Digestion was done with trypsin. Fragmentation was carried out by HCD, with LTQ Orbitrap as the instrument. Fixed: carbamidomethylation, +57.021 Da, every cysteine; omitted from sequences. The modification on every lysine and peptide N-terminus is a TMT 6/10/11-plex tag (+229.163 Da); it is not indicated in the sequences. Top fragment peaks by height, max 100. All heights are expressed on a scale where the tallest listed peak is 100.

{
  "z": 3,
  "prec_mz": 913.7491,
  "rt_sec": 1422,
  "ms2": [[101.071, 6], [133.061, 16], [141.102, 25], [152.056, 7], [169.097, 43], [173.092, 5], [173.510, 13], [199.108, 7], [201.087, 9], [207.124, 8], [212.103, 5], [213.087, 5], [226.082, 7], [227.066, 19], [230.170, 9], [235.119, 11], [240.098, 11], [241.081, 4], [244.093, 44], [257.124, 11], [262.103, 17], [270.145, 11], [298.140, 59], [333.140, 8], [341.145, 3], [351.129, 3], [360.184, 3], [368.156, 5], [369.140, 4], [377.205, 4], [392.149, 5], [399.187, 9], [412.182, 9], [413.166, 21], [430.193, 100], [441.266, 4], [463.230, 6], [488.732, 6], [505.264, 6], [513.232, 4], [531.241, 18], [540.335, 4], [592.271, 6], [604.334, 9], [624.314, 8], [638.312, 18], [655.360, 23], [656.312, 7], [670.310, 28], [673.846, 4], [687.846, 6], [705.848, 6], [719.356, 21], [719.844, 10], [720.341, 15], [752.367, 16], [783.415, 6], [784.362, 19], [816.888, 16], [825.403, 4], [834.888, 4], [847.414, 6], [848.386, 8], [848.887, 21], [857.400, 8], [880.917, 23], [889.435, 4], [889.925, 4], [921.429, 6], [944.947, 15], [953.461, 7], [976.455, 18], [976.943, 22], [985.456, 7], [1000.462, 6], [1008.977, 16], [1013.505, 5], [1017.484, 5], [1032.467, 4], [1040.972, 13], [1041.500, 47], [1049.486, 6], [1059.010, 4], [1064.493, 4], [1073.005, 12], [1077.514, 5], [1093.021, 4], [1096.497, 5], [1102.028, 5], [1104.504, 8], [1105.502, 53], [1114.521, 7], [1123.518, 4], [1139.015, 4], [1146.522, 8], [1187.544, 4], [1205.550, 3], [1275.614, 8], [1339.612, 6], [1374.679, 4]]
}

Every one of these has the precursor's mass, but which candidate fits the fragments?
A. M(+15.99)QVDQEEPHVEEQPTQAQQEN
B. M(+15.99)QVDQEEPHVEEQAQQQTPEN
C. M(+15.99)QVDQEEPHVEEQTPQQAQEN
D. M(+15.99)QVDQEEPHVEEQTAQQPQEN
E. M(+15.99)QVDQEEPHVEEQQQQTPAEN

Answer: E

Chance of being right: 99%
Ion assignments:
- imm(Q), 101.071
- y1, 133.061
- internal PA-CO, 141.102
- internal PA, 169.097
- internal AE-CO, 173.092
- internal TP, 199.108
- internal AE, 201.087
- internal PH-CO, 207.124
- tag ion, 230.170
- internal PH, 235.119
- y2-H2O, 244.093
- internal QQ, 257.124
- y2, 262.103
- internal TPA, 270.145
- internal PAE, 298.140
- y3, 333.140
- b1, 377.205
- internal TPAE, 399.187
- y4-H2O, 412.182
- y4-NH3, 413.166
- y4, 430.193
- b2-CH4SO, 441.266
- internal EPHV, 463.230
- b2, 505.264
- y5-H2O, 513.232
- y5, 531.241
- b3-CH4SO, 540.335
- internal PHVEE, 592.271
- b3, 604.334
- b4-CH4SO, 655.360
- b9^2, 670.310
- b4, 719.356
- b10^2, 719.844
- b10^2 13C, 720.341
- b5-CH4SO, 783.415
- b11^2, 784.362
- b5, 847.414
- b12^2, 848.887
- b6, 976.455
- b14^2, 976.943
- b15-NH3^2, 1032.467
- b15^2, 1040.972
- b7-CH4SO, 1041.500
- a7, 1077.514
- b16-NH3^2, 1096.497
- b7, 1105.502
- b17-H2O^2, 1146.522
- b9-CH4SO, 1275.614
- b9, 1339.612
- b10-CH4SO, 1374.679